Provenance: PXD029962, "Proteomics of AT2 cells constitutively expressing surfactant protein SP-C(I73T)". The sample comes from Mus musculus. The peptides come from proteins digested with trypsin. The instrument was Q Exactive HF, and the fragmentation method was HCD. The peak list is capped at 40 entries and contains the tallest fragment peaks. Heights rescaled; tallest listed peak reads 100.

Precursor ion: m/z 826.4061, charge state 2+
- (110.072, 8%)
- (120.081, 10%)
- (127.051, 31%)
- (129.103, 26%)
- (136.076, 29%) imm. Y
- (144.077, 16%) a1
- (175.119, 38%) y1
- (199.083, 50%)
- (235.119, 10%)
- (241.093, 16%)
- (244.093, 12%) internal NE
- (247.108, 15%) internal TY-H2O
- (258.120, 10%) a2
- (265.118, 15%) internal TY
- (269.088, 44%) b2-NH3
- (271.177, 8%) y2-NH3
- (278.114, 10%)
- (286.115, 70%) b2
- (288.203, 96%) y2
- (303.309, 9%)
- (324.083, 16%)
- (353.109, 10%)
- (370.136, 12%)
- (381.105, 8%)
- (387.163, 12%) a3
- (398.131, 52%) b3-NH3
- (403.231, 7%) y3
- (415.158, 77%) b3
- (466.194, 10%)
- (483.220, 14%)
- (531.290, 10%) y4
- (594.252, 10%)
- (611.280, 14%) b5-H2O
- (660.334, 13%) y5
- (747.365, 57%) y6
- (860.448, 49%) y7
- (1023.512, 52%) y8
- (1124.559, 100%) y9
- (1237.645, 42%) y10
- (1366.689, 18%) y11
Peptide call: (+57.02)-NNEITYLSEQDLR [0.65]
Observed mass: 1650.798 Da